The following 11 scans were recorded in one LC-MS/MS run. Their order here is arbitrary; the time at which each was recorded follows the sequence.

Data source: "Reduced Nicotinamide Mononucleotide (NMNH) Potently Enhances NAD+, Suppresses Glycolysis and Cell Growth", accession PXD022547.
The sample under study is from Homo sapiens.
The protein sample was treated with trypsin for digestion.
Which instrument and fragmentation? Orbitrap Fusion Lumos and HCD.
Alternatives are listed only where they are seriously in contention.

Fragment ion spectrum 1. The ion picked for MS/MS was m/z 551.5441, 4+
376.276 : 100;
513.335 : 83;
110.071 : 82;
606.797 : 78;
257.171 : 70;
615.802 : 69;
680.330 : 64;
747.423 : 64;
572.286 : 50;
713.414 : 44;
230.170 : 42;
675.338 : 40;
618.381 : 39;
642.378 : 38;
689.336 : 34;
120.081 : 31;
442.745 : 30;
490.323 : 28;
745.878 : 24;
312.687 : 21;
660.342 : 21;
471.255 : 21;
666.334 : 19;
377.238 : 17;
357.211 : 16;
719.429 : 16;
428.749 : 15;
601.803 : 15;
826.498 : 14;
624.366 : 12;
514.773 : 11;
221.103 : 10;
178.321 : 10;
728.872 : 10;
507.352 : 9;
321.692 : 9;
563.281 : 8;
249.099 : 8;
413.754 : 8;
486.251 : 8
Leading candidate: [TMT6plex]-FLQEHGSDSFLAEHK[TMT6plex] (prob. 99%)
Fragment matches: y1 = 376.276, y2 = 513.335, y2++ = 257.171, y3 = 642.378, y3++ = 321.692, y4 = 713.414, y4++ = 357.211, y5 = 826.498, y5++ = 413.754, y10++ = 660.342, y11++ = 728.872, y11+++ = 486.251, b1 = 377.238, b2 = 490.323, b3 = 618.381, b4 = 747.423, b5++ = 442.745, b6++ = 471.255, b7++ = 514.773, b8++ = 572.286, b9++ = 615.802, b10++ = 689.336, b11++ = 745.878, y3-H2O = 624.366, y3-H2O++ = 312.687, b8-H2O++ = 563.281, b9-H2O++ = 606.797, b10-H2O++ = 680.330, a4 = 719.429, H immonium = 110.071, F immonium = 120.081, intact tag = 230.170
Recorded at 49.6 min

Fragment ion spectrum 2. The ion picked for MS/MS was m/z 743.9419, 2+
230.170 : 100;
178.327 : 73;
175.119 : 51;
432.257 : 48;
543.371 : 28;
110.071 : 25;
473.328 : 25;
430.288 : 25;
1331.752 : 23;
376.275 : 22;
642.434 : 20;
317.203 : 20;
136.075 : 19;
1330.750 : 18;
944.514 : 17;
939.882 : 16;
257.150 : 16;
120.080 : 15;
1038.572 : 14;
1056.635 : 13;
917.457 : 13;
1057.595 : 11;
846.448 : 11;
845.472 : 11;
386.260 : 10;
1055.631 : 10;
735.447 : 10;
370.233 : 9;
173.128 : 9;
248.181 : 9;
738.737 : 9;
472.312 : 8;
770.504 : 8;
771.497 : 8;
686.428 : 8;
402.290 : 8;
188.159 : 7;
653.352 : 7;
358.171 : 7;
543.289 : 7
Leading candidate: [TMT6plex]-SLIVAGLGDGSIR (prob. 99%)
Fragment matches: y1 = 175.119, y4 = 432.257, y10 = 944.514, y11 = 1057.595, b1 = 317.203, b2 = 430.288, b3 = 543.371, b4 = 642.434, b6 = 770.504, b9 = 1055.631, a2 = 402.290, intact tag = 230.170, b9 M+1 = 1056.635
Recorded at 65.9 min

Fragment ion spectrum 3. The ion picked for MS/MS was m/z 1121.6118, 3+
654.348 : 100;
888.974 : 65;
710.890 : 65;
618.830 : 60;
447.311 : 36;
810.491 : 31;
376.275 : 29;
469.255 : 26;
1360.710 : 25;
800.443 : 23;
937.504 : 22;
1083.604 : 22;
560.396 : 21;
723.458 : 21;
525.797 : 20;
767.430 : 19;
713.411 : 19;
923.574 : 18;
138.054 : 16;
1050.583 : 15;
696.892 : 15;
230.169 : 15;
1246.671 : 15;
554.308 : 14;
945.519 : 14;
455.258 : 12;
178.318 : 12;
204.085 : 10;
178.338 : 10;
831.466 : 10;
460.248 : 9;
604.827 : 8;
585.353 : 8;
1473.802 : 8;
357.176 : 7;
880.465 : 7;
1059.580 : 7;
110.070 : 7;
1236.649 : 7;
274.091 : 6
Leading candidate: [TMT6plex]-QNIQSHLGEALIQDLINYC[Carbamidomethyl]LSYIAK[TMT6plex] (prob. 98%)
Fragment matches: y1 = 376.275, y2 = 447.311, y3 = 560.396, y4 = 723.458, y5 = 810.491, y6 = 923.574, y7 = 1083.604, y8 = 1246.671, y9 = 1360.710, y10 = 1473.802, b3 = 585.353, b4 = 713.411, b5 = 800.443, b6 = 937.504, b6++ = 469.255, b7 = 1050.583, b7++ = 525.797, b8++ = 554.308, b9 = 1236.649, b9++ = 618.830, b10++ = 654.348, b11++ = 710.890, b12++ = 767.430, b13++ = 831.466, b14++ = 888.974, b15++ = 945.519, b6-H2O++ = 460.248, b14-NH3++ = 880.465, int IQD = 357.176, H immonium = 110.070, intact tag = 230.169
Recorded at 106.1 min

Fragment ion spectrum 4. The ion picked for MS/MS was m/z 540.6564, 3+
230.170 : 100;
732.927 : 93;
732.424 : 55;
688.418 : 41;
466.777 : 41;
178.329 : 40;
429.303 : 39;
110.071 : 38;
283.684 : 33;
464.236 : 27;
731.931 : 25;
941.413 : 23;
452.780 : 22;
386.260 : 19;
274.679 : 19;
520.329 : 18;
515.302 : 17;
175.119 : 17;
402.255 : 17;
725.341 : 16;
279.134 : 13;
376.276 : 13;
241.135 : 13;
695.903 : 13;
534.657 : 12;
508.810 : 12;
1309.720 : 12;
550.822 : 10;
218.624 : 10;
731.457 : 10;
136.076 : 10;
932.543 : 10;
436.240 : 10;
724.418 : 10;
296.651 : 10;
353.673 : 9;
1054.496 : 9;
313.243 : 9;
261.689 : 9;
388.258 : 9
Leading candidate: [TMT6plex]-SK[TMT6plex]EEPASGK[TMT6plex] (prob. 99%)
Fragment matches: y1 = 376.276, y3 = 520.329, y5 = 688.418, b3++ = 402.255, b4 = 932.543, b4++ = 466.777, b5++ = 515.302, b6++ = 550.822, p-H2O+++ = 534.657, intact tag = 230.170
Recorded at 24.0 min

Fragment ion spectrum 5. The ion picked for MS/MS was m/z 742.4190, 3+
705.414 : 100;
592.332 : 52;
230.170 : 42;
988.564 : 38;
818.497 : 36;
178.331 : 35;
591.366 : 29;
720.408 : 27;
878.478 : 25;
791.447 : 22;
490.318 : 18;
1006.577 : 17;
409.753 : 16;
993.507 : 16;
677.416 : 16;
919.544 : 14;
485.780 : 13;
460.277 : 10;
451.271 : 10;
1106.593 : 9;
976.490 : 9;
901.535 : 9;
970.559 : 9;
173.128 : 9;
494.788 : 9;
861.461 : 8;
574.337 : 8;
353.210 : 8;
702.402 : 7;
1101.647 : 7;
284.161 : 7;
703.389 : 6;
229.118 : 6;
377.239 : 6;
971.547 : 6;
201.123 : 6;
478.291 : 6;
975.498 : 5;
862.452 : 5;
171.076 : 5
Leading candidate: [TMT6plex]-FTNLLTSILDSAETK[TMT6plex]N (prob. 99%)
Fragment matches: y2 = 490.318, y3 = 591.366, y4 = 720.408, y5 = 791.447, y6 = 878.478, y7 = 993.507, y8 = 1106.593, b1 = 377.239, b2 = 478.291, b3 = 592.332, b4 = 705.414, b5 = 818.497, b6 = 919.544, b7 = 1006.577, y3-NH3 = 574.337, y4-H2O = 702.402, y4-NH3 = 703.389, y7-H2O = 975.498, b2-H2O = 460.277, b6-H2O = 901.535, b7-H2O = 988.564, b8-H2O = 1101.647, a4 = 677.416, int SI-CO = 173.128, int SI = 201.123, int LD = 229.118, intact tag = 230.170
Recorded at 105.4 min

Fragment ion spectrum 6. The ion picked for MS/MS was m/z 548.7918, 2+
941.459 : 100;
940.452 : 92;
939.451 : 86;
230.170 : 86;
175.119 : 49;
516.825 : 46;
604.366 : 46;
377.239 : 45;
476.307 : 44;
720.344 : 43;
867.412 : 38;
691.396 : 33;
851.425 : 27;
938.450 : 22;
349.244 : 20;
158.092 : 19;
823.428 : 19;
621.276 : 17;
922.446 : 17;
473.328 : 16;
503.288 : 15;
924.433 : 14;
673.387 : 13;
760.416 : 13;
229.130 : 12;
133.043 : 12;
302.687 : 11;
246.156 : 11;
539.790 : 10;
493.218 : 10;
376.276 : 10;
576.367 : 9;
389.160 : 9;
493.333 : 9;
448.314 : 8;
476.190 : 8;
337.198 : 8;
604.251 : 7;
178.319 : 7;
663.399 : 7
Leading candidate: [TMT6plex]-FVQSC[Carbamidomethyl]AR (prob. 99%)
Fragment matches: y1 = 175.119, y2 = 246.156, y4 = 493.218, y5 = 621.276, y6 = 720.344, b1 = 377.239, b2 = 476.307, b3 = 604.366, b4 = 691.396, b5 = 851.425, y1-NH3 = 158.092, y2-NH3 = 229.130, y3-NH3 = 389.160, y4-NH3 = 476.190, y5-NH3 = 604.251, b4-H2O = 673.387, a1 = 349.244, a2 = 448.314, a3 = 576.367, a4 = 663.399, a5 = 823.428, p-H2O++ = 539.790, C(cam) immonium = 133.043, intact tag = 230.170
Recorded at 26.6 min

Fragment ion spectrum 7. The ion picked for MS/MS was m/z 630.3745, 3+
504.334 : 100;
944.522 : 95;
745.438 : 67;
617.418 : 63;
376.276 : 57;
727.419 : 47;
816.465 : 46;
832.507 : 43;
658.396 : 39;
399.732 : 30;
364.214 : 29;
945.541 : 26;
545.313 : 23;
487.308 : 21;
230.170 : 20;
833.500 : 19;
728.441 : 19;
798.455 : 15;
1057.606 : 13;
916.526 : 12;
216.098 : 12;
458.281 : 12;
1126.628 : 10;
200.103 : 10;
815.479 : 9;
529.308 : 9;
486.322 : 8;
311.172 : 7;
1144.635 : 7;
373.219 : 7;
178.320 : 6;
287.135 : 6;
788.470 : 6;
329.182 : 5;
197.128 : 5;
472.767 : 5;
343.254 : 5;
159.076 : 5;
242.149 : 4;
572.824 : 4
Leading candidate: [TMT6plex]-IDSLSAQLSQLQK[TMT6plex] (prob. 99%)
Fragment matches: y1 = 376.276, y2 = 504.334, y3 = 617.418, y5 = 832.507, b1 = 343.254, b2 = 458.281, b3 = 545.313, b4 = 658.396, b6 = 816.465, b7 = 944.522, b8 = 1057.606, b9 = 1144.635, y2-H2O = 486.322, y2-NH3 = 487.308, y5-NH3 = 815.479, b5-H2O = 727.419, b6-H2O = 798.455, b9-H2O = 1126.628, a6 = 788.470, a7 = 916.526, int SA = 159.076, int AQ = 200.103, int SQ = 216.098, int QL = 242.149, int SAQ = 287.135, int QLS-H2O = 311.172, int QLS = 329.182, intact tag = 230.170
Recorded at 77.4 min

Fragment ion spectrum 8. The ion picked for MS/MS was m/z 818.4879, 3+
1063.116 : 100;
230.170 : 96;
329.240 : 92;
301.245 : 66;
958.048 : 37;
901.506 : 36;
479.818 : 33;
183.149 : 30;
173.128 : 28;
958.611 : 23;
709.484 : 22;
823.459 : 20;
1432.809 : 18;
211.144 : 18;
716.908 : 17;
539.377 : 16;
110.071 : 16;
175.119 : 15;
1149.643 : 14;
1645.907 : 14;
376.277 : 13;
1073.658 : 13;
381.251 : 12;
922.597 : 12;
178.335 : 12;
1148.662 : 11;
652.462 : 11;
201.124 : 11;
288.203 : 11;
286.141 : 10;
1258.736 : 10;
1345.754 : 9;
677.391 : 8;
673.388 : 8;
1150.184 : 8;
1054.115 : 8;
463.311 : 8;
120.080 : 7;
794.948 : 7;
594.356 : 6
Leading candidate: [TMT6plex]-VPIIGVGGVSSGQDALEK[TMT6plex]IR (prob. 99%)
Fragment matches: y1 = 175.119, y2 = 288.203, y6++ = 479.818, y7 = 1073.658, y9 = 1258.736, y10++ = 673.388, y11 = 1432.809, y11++ = 716.908, y13++ = 794.948, y14 = 1645.907, y14++ = 823.459, y16++ = 901.506, y17++ = 958.048, y19++ = 1063.116, b1 = 329.240, b3 = 539.377, b4 = 652.462, b5 = 709.484, b8 = 922.597, y19-H2O++ = 1054.115, a1 = 301.245, int PI-CO = 183.149, int PI = 211.144, int PIIG = 381.251, intact tag = 230.170
Recorded at 73.5 min

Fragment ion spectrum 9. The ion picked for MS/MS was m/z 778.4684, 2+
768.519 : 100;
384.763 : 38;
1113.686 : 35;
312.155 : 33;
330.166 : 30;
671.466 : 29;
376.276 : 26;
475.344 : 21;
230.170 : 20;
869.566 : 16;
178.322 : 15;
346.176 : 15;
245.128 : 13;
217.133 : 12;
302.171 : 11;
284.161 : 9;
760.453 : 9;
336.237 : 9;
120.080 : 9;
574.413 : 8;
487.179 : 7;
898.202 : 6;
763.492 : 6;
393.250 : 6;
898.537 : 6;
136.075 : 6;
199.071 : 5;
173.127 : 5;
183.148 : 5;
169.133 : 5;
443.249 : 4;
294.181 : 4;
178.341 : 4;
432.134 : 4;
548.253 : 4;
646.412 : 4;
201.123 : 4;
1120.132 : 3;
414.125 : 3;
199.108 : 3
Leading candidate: [Acetyl]-SSILPFTPPVVK[TMT6plex] (prob. 99%)
Fragment matches: y1 = 376.276, y2 = 475.344, y3 = 574.413, y4 = 671.466, y5 = 768.519, y6 = 869.566, y8 = 1113.686, b3 = 330.166, b4 = 443.249, b2-H2O = 199.071, b3-H2O = 312.155, a3 = 302.171, int SI-CO = 173.127, int TP = 199.108, int SI = 201.123, int PF-CO = 217.133, int PF = 245.128, int PPV = 294.181, int PFT = 346.176, int PPVV = 393.250, F immonium = 120.080, intact tag = 230.170
Recorded at 100.9 min

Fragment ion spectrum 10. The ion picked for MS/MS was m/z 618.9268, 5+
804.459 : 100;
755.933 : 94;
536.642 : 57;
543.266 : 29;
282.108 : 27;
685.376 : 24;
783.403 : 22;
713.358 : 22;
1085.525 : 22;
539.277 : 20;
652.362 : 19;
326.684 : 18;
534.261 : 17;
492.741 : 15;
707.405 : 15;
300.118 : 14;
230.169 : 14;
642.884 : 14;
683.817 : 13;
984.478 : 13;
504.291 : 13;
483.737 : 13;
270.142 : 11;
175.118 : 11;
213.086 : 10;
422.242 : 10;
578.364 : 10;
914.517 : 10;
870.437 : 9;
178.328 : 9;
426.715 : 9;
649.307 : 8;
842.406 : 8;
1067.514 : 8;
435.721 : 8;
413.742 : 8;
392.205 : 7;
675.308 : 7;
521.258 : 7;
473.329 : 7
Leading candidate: [TMT6plex]-GHDLMSNTPDSVPPEELK[TMT6plex]PYHIR (prob. 99%)
Fragment matches: y1 = 175.118, y5 = 685.376, y7++ = 578.364, y8++ = 642.884, y9++ = 707.405, y10++ = 755.933, y10+++ = 504.291, y11++ = 804.459, y11+++ = 536.642, b3 = 539.277, b3++ = 270.142, b4 = 652.362, b4++ = 326.684, b5 = 783.403, b5++ = 392.205, b6 = 870.437, b6++ = 435.721, b7 = 984.478, b7++ = 492.741, b8 = 1085.525, b8++ = 543.266, b10++ = 649.307, b6-H2O++ = 426.715, b7-H2O++ = 483.737, b8-H2O = 1067.514, b8-H2O++ = 534.261, b11-H2O++ = 683.817, int PD = 213.086, int PDS-H2O = 282.108, int PDS = 300.118, intact tag = 230.169
Recorded at 50.8 min

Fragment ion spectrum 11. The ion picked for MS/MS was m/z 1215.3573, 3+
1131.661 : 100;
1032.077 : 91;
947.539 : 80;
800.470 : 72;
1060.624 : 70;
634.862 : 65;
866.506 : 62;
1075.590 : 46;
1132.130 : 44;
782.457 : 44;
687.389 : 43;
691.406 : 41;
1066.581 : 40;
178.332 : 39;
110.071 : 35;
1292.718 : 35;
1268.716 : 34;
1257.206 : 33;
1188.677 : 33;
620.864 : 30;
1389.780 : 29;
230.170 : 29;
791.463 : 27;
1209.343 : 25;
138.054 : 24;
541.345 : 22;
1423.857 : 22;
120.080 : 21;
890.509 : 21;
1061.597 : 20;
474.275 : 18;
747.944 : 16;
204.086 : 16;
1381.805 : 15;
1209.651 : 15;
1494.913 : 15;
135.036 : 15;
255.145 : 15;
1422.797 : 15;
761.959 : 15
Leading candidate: [TMT6plex]-SLQELFLAHILSPWGAEVK[TMT6plex]AEPVEVVAPR (prob. 99%)
Fragment matches: y5 = 541.345, y8 = 866.506, y10 = 1066.581, y11 = 1423.857, y12++ = 761.959, y15++ = 890.509, y17++ = 1032.077, y18++ = 1075.590, y19++ = 1132.130, y20++ = 1188.677, y21++ = 1257.206, y22++ = 1292.718, y24++ = 1422.797, b4 = 687.389, b5 = 800.470, b6 = 947.539, b7 = 1060.624, b8 = 1131.661, b9 = 1268.716, b9++ = 634.862, b10 = 1381.805, b10++ = 691.406, b11++ = 747.944, b12++ = 791.463, b21++ = 1389.780, y2-NH3 = 255.145, b5-H2O = 782.457, p-H2O+++ = 1209.343, H immonium = 110.071, F immonium = 120.080, intact tag = 230.170
Recorded at 103.2 min